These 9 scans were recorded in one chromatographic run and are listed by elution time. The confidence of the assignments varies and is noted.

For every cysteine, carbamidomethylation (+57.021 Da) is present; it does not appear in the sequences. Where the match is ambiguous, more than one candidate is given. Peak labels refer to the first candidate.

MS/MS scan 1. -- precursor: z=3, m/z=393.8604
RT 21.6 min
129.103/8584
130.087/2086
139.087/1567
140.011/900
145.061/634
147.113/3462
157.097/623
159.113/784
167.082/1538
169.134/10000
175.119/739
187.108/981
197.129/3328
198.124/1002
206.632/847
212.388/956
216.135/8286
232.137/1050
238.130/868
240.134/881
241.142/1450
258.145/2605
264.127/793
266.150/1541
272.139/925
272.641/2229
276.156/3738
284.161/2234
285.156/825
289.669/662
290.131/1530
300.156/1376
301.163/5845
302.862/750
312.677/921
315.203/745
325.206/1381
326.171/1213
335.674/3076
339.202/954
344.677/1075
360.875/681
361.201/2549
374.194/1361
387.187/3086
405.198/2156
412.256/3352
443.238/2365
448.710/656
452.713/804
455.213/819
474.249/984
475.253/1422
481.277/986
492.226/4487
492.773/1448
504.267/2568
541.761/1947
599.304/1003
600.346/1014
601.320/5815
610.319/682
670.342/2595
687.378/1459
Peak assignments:
y1-H2O 129.103
y1-NH3 130.087
y1 147.113
internal VS-CO 159.113
a2 169.134
internal VS 187.108
b2 197.129
internal SK-H2O 198.124
b4++ 206.632
internal SK 216.135
b5-H3PO4++ 241.142
y2-H2O 258.145
b3-H2O 266.150
y2 276.156
b3 284.161
b6-H3PO4++ 289.669
b5++ 290.131
y5++ 301.163
internal VSK 315.203
internal PVE 326.171
y6-H3PO4++ 335.674
b7-H3PO4++ 339.202
precursor-H3PO4+++ 361.201
y3-H2O 387.187
y3 405.198
b4 412.256
y8-H3PO4++ 443.238
y7++ 448.710
b8++ 452.713
internal PVEE 455.213
b5-H3PO4 481.277
y8++ 492.226
y9-H3PO4++ 492.773
y4 504.267
y9++ 541.761
y5 601.320
y6-H3PO4 670.342
Suggested sequence: PVSKS[Phospho]PVEEK
Certainty: firm, 99%
Mods: phosphorylation on S5; Elemental formula: C48H83N12O20P; Theoretical neutral mass: 1178.5584 Da; Matched intensity: 78%; Protein: Neurofilament medium polypeptide (NEFM, P07197); Organism: Homo sapiens

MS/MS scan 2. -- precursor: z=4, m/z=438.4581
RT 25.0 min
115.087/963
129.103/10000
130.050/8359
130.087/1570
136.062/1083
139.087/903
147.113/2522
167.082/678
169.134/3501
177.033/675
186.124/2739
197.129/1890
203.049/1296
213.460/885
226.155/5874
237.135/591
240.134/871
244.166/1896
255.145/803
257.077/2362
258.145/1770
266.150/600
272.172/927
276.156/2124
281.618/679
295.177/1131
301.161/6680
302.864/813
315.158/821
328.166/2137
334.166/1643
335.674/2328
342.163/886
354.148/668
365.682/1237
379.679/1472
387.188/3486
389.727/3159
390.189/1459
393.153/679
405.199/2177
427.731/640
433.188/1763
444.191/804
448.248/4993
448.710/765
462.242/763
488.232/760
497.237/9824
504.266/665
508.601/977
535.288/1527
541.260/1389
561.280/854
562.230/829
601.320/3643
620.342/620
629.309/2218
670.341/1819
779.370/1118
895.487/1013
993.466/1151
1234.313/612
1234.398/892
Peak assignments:
y1-H2O 129.103
y1-NH3 130.087
y1 147.113
y2-H2O 258.145
y2 276.156
y3-H2O 387.188
y3 405.199
Suggested sequence: SVQSREENEMREEK
Certainty: speculative, 30%

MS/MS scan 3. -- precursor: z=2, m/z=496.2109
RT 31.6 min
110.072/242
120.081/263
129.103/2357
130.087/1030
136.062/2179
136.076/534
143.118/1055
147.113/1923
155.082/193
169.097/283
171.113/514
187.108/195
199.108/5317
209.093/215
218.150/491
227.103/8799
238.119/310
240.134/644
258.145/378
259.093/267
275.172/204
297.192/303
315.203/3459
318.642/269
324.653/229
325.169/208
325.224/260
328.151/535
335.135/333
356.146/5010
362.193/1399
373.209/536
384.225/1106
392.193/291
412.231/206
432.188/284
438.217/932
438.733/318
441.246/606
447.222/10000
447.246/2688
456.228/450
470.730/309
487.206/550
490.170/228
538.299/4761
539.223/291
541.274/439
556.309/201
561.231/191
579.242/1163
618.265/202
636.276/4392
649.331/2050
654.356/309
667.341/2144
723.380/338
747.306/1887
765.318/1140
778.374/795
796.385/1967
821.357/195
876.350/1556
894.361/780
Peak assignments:
y1-H2O 129.103
y1-NH3 130.087
y1 147.113
internal PG 155.082
internal PA 169.097
a2 199.108
b2-H2O 209.093
y2 218.150
b2 227.103
internal EE 259.093
y3-H2O 297.192
y3 315.203
y6++ 318.642
a3 328.151
b3 356.146
y4-H3PO4 384.225
y5-H3PO4 441.246
precursor-H3PO4++ 447.222
precursor-H2O++ 487.206
internal PGS[Phospho]PA 490.170
y6-H3PO4 538.299
y5 539.223
b6-H3PO4 579.242
y6-H2O 618.265
y6 636.276
y7-H3PO4 667.341
y7-H2O 747.306
y7 765.318
y8-H3PO4 796.385
y8-H2O 876.350
y8 894.361
Suggested sequence: PEEPGS[Phospho]PAK
Certainty: firm, 99%
Mods: phosphorylation on S6; Elemental formula: C39H63N10O18P; Theoretical neutral mass: 990.4059 Da; Matched intensity: 76%; Protein: Beta-adducin (ADD2, P35612); Organism: Homo sapiens

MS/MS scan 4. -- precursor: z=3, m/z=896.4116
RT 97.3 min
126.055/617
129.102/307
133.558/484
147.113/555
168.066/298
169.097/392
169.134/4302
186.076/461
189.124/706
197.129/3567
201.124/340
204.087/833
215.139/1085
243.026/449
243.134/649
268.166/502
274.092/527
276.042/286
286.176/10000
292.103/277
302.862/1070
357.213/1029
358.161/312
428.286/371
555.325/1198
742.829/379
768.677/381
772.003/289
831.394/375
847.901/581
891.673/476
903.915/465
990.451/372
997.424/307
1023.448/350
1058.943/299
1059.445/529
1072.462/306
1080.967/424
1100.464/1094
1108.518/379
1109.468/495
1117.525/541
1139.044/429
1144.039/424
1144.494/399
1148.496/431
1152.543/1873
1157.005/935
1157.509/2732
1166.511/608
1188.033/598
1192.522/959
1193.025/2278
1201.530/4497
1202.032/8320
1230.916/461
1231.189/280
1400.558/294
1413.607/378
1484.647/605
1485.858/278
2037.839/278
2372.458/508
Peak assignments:
internal AP 169.097
internal PV-CO 169.134
y2 189.124
internal PV 197.129
internal SL 201.124
a2 215.139
b2 243.134
y3-H2O 268.166
y3 286.176
y4 357.213
b3 358.161
b15++ 742.829
b18-H3PO4++ 903.915
b10 997.424
b20++ 1058.943
b20++ M+1 1059.445
b21-H2O++ 1100.464
b21++ 1109.468
b23-H3PO4++ 1152.543
b22-H2O++ 1157.005
b23-H2O++ 1192.522
b23-NH3++ 1193.025
b23++ 1201.530
b23++ M+1 1202.032
b14 1413.607
b15 1484.647
Suggested sequence: LEDTAGDTGHSSLEAPRS[Phospho]PDTLAPVA
Certainty: good, 90%
Mods: phosphorylation on S18; Elemental formula: C109H176N31O46P; Theoretical neutral mass: 2686.2123 Da; Matched intensity: 70%; Protein: CBP80/20-dependent translation initiation factor (CTIF, O43310); Organism: Homo sapiens

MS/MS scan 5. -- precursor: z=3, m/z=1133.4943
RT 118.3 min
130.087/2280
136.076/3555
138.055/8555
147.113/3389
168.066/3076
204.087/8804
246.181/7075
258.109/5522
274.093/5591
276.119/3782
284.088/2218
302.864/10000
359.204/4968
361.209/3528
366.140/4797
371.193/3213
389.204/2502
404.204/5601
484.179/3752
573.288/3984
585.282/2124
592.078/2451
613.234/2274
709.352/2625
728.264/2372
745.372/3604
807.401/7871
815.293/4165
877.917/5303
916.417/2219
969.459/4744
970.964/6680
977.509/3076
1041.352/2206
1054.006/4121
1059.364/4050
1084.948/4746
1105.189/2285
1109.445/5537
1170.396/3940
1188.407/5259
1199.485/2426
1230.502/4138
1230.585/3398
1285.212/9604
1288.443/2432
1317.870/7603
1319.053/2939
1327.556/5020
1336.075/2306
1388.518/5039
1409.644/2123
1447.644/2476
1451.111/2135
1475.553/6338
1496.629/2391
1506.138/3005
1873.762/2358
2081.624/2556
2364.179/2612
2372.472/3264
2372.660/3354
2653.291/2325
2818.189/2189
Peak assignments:
imm. Y 136.076
b3-H2O 258.109
b3 276.119
y3 359.204
a4 361.209
b4-H2O 371.193
b4 389.204
internal PTSLSS 573.288
y5 613.234
y6 728.264
b8 745.372
y7 815.293
y9-H2O 1041.352
y9 1059.364
y10-H2O 1170.396
y10 1188.407
y25-NH3++ 1319.053
y25++ 1327.556
y12 1388.518
y13 1475.553
y29-H2O++ 1496.629
y17 1873.762
Suggested sequence: SSTLPASTPSYTSGTSPTSLSSLEEDSDSS[Phospho]PSR
Certainty: fair, 75%
Close rivals: SSTLPASTPSYTSGTSPTSLSSLEEDSDS[Phospho]SPSR (speculative, 15%)
Protein: Protein bassoon (BSN, Q9UPA5); Organism: Homo sapiens

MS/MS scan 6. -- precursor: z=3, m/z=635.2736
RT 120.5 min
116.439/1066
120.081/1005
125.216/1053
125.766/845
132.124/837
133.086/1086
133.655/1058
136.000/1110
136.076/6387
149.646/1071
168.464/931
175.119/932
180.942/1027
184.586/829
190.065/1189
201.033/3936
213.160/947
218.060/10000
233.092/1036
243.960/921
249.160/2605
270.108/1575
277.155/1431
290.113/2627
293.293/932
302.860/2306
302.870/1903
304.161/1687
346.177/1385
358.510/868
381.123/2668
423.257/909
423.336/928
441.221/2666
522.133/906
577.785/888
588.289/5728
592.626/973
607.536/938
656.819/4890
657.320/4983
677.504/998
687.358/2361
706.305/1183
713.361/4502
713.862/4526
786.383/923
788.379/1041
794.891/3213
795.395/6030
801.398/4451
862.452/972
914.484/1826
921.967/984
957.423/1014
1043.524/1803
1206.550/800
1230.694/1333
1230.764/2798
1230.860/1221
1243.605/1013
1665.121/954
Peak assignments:
imm. F 120.081
imm. Y 136.076
y1 175.119
a2 190.065
b2 218.060
internal YL-CO 249.160
internal YL 277.155
y2 304.161
b3 381.123
y3 441.221
y9-H2O++ 577.785
y4 588.289
y11-H3PO4++ 656.819
y11-H3PO4++ M+1 657.320
y5 687.358
y12-H3PO4++ 713.361
y12-H3PO4++ M+1 713.862
y13-H3PO4++ 794.891
y13-H3PO4++ M+1 795.395
y6 801.398
y7 914.484
y8 1043.524
y10 1243.605
Suggested sequence: GCYLS[Phospho]AEELNVFHER
Certainty: firm, 99%
Mods: phosphorylation on S5; Elemental formula: C79H119N22O29PS; Theoretical neutral mass: 1902.7972 Da; Matched intensity: 61%; Protein: Guanine deaminase (GDA, Q9Y2T3); Organism: Homo sapiens

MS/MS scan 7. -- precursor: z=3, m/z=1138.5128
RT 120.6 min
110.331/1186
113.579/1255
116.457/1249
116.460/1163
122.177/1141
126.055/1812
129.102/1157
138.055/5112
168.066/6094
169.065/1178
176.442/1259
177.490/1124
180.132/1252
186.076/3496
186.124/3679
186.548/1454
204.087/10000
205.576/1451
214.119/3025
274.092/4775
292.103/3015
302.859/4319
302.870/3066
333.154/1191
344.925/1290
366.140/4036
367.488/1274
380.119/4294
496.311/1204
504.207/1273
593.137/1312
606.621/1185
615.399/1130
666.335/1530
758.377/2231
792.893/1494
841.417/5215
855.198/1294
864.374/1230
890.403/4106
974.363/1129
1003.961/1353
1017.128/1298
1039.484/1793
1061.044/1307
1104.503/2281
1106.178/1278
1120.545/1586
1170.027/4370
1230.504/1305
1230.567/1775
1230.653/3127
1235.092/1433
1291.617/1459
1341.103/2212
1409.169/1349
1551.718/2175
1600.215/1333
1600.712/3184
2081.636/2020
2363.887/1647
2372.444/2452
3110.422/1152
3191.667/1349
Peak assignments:
a2 186.124
b2 214.119
y12++ 666.335
y14++ 758.377
y15-H3PO4++ 792.893
y16-H3PO4++ 841.417
y16++ 890.403
y18++ 1003.961
y19++ 1039.484
y21-H3PO4++ 1120.545
y24-H3PO4++ 1291.617
y29++ 1600.215
y29++ M+1 1600.712
Suggested sequence: NVGNNSFNDIMEANLPS[Phospho]PSPKPTPSSDM[Oxidation]TVR picked at isotope +1
Certainty: fair, 70%
Close rivals: NVGNNSFN[Deamidated]DIMEANLPS[Phospho]PSPKPTPSSDM[Oxidation]TVR (speculative, 5%)

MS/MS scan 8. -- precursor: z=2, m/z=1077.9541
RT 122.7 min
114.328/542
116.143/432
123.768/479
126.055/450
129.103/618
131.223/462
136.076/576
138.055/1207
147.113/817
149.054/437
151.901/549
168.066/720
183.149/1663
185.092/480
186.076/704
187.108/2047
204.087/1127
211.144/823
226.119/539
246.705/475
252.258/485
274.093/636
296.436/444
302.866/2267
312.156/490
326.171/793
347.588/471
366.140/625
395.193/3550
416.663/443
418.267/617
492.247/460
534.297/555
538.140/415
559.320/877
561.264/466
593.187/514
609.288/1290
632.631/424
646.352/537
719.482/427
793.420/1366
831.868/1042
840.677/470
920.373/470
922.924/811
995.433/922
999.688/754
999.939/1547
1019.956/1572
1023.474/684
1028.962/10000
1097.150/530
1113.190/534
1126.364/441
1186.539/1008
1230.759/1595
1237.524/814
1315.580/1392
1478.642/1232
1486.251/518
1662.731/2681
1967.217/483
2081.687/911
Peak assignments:
imm. Y 136.076
a2 185.092
internal SV 187.108
b3 326.171
b4-H3PO4 395.193
b5-H3PO4 492.247
y5 559.320
y6 646.352
y7 793.420
y14++ 831.868
y16-H3PO4++ 922.924
y9 1023.474
precursor-H3PO4++ 1028.962
y10 1186.539
y11 1315.580
y12 1478.642
y14 1662.731
Suggested sequence: PDLS[Phospho]PSYEYDDFSPSVTR
Certainty: firm, 99%
Mods: phosphorylation on S4; Elemental formula: C92H132N21O37P; Theoretical neutral mass: 2153.8831 Da; Matched intensity: 46%; Protein: Isoform 4 of Kinesin-like protein KIF2A (KIF2A, O00139-4); Organism: Homo sapiens

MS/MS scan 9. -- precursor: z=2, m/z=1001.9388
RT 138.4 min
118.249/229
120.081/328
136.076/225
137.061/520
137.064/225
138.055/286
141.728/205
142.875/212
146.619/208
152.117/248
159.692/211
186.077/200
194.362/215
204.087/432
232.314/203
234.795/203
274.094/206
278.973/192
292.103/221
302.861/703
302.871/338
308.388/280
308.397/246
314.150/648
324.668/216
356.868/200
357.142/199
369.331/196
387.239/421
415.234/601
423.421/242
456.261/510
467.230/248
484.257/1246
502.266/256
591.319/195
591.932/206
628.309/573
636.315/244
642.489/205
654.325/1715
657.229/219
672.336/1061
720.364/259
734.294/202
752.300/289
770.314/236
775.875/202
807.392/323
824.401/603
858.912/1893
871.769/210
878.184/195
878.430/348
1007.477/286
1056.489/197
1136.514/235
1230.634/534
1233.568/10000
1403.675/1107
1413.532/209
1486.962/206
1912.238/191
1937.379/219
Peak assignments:
imm. F 120.081
internal PFGI 415.234
y5 591.319
b6 657.229
b7-H3PO4 672.336
y6 720.364
b7-H2O 752.300
b7 770.314
y14++ 775.875
y7 807.392
y15++ 824.401
y16-H3PO4++ 858.912
y8 878.430
y9 1007.477
y10 1136.514
y11 1233.568
y13 1403.675
Suggested sequence: STS[Phospho]PFGIPEEASEMLEAK
Certainty: good, 95%
Mods: phosphorylation on S3; Elemental formula: C83H132N19O34PS; Theoretical neutral mass: 2001.8642 Da; Matched intensity: 54%; Protein: G-protein coupled receptor-associated sorting protein 2 (GPRASP2, Q96D09); Organism: Homo sapiens

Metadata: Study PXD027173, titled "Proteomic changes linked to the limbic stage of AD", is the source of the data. The biological material was derived from Homo sapiens. Postmortem brain regions affected in the limbic stage of Alzheimer's disease (Braak III-IV) were compared with control brains by global proteomics, acetylation stoichiometry and phosphoproteomics. The regions are total hippocampus, CA1, entorhinal cortex and perirhinal cortex. Only 7 runs are deposited here, all from Alzheimer's disease tissue, mostly phosphoproteome runs. Sample details: material: brain tissue, entorhinal cortex; clinical group: Alzheimer's disease (Braak stage III-IV); extract: Fe(III)-IMAC phosphopeptide enrichment. Cleavage enzyme: trypsin. The instrument in this experiment was Q Exactive HF; ions were fragmented by HCD.